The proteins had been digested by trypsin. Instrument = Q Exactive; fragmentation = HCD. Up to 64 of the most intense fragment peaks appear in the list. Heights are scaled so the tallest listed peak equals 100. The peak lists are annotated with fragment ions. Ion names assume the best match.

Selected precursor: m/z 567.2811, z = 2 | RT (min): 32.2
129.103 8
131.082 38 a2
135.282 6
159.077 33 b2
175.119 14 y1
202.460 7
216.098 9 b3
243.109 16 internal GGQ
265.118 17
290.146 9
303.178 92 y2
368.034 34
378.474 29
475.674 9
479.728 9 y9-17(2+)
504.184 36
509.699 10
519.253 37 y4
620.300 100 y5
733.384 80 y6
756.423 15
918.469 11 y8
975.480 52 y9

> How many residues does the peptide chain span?
Number of residues: 11.

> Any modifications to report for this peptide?
No modifications to list.

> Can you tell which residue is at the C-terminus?
That is arginine (R).

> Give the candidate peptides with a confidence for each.
  SAGGQLTTDQR [very high, 99%]

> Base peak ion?
The annotation at m/z 620.300 is y5, which stands for the last 5 residues (TTDQR), charge 1+.

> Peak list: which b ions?
b2 and b3.

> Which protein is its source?
Ras GTPase-activating-like protein IQGAP1 (IQGAP1, P46940), residues 1212 to 1222.